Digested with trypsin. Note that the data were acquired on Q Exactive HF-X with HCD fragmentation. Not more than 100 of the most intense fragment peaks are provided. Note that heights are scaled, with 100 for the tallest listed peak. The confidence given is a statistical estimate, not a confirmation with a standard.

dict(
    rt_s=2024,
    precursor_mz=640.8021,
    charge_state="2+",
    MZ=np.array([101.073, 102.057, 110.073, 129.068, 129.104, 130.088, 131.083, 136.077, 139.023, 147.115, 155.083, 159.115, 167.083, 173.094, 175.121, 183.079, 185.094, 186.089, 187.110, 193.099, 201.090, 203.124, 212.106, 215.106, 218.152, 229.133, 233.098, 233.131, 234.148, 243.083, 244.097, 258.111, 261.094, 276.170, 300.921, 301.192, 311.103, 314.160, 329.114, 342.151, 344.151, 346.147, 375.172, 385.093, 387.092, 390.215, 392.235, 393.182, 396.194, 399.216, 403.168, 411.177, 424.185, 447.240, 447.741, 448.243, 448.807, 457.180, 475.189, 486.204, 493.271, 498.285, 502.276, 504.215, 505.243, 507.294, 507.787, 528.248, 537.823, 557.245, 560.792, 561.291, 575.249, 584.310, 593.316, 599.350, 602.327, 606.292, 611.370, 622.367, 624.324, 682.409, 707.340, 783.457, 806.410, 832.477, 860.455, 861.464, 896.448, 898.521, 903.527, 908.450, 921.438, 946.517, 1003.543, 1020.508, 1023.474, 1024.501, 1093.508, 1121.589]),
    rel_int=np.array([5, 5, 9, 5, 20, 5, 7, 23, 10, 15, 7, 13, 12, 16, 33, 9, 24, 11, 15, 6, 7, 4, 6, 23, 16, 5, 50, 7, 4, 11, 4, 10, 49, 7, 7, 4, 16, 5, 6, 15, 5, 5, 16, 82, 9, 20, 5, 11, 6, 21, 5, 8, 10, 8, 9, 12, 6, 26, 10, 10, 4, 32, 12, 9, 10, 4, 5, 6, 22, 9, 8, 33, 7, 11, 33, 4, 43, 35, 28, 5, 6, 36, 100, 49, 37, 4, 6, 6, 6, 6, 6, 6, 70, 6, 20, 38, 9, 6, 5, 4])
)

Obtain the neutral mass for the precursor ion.
1279.590 Da, calculated as (m/z − 1.00728) × 2.

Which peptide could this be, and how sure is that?
EMVDVTTDSQR
How sure: confident

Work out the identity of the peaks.
y1+ (175.121); y3+ (390.215); y4+ (505.243); y5+ (606.292); y6+ (707.340); y7+ (806.410); y8+ (921.438); y9+ (1020.508); b2+ (261.094); b4+ (475.189); b2-H2O+ (243.083); b3-H2O+ (342.151); b4-H2O+ (457.180); a1+ (102.057); a2+ (233.098); internal MVD (346.147); Q immonium (101.073)

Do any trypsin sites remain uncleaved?
None.